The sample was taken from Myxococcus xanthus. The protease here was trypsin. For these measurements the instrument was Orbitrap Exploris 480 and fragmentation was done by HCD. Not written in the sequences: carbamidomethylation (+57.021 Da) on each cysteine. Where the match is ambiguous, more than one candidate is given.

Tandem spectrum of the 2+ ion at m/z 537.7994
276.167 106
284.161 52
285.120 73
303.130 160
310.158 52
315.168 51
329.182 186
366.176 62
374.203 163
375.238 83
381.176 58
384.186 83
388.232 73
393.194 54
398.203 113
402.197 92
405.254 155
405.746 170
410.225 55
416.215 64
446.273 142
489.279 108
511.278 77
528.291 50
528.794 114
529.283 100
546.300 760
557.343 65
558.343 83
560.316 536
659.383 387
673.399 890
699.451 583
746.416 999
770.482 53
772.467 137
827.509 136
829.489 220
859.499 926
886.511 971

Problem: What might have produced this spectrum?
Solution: STGGVINAVTR, confident

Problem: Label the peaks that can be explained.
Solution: y2 at 276.167, b4-H2O at 285.120, b4 at 303.130, int. TGGV at 315.168, a5 at 374.203, y3 at 375.238, b5-H2O at 384.186, b5 at 402.197, y4 at 446.273, parent-H2O^2+ at 528.794, parent-NH3^2+ at 529.283, y5 at 560.316, y6 at 673.399, y7 at 772.467, y8 at 829.489, y9 at 886.511
Looks chimeric with: SQLSLGTAAAR, charge 2, m/z 537.80; its peaks: b3 at 329.182, y4 at 388.232, b4 at 416.215, y5 at 489.279, y6 at 546.300, y7 at 659.383, y8 at 746.416, y9 at 859.499